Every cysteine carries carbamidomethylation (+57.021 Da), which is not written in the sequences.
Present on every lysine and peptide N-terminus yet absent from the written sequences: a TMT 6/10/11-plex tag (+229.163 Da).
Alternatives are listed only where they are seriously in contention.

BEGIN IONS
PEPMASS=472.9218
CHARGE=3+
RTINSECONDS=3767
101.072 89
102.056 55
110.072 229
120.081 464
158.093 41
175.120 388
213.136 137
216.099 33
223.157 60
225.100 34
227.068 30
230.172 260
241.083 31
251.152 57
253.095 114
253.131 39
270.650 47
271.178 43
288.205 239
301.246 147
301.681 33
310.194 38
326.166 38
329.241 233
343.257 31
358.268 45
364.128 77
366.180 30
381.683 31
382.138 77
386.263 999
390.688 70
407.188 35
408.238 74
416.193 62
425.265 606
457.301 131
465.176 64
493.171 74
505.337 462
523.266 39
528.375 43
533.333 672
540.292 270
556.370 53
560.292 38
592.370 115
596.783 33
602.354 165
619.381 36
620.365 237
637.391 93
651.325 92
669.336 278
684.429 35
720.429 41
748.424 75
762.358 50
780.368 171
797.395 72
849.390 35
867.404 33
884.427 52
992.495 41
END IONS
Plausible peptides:
  VGFSQEDHIR | 99%
Formula: C59[13C]4H98N17[15N]O19
Calculated mass: 1415.7360 Da
Mass error: +5.3 ppm
Explained intensity: 88%
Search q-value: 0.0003
Order not fixed by the main ion series: none
Peaks accounted for: Imm-Q = 101.072 | Imm-E = 102.056 | Imm-H = 110.072 | Imm-F = 120.081 | y1-NH3 = 158.093 | y1 = 175.120 | y3++ = 213.136 | internal-SQ = 216.099 | internal-HI-CO = 223.157 | internal-DH-CO = 225.100 | intact tag = 230.172 | internal-HI = 251.152 | internal-DH = 253.095 | y4++ = 270.650 | y2-NH3 = 271.178 | y2 = 288.205 | a1 = 301.246 | y5-H2O++ = 326.166 | b1 = 329.241 | a2 = 358.268 | internal-EDH-H2O = 364.128 | internal-DHI = 366.180 | internal-EDH = 382.138 | b2 = 386.263 | y6-NH3++ = 390.688 | y3-NH3 = 408.238 | y3 = 425.265 | a3 = 505.337 | y4-NH3 = 523.266 | b3 = 533.333 | y4 = 540.292 | a4 = 592.370 | b4-H2O = 602.354 | b4 = 620.365 | y5-H2O = 651.325 | y5 = 669.336 | a5 = 720.429 | b5 = 748.424 | y6-NH3 = 780.368 | y6 = 797.395 | y7-NH3 = 867.404 | y7 = 884.427 | b7 = 992.495

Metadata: Sample species: Desulfitobacterium hafniense DCB-2. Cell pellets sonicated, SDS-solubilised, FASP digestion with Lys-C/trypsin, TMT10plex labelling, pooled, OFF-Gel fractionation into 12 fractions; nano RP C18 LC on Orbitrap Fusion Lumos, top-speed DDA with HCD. Digest: trypsin. Fragment spectra were generated by HCD and measured on Orbitrap Fusion Lumos.